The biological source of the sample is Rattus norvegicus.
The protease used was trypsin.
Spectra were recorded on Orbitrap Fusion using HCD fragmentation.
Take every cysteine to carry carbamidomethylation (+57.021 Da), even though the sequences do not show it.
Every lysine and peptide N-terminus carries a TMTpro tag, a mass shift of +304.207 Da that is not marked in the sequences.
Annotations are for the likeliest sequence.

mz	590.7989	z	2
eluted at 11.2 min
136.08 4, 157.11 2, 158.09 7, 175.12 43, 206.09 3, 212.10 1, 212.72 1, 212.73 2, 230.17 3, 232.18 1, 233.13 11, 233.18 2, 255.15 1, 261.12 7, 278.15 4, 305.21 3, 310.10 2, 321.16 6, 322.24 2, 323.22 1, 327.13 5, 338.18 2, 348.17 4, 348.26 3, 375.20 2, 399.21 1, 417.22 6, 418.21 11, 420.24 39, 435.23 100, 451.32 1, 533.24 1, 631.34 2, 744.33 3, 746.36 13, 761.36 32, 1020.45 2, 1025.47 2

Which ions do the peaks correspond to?
  175.12 y1
  338.18 y2
  435.23 y3
  761.36 y6
  420.24 b1
  631.34 b3
  746.36 b4
  157.11 y1-H2O
  158.09 y1-NH3
  321.16 y2-NH3
  417.22 y3-H2O
  418.21 y3-NH3
  533.24 y4-NH3
  744.33 y6-NH3
  212.10 internal PN
  233.13 internal PY-CO
  261.12 internal PY
  327.13 internal PND
  136.08 imm Y
  305.21 whole tag

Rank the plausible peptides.
DPNDPYR [very likely, 95%]

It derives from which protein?
AP-3 complex subunit delta-1 (Ap3d1, F7F0K5), residues 790 to 796.

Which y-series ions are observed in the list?
y1, y2, y3 and y6.

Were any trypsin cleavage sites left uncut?
None present.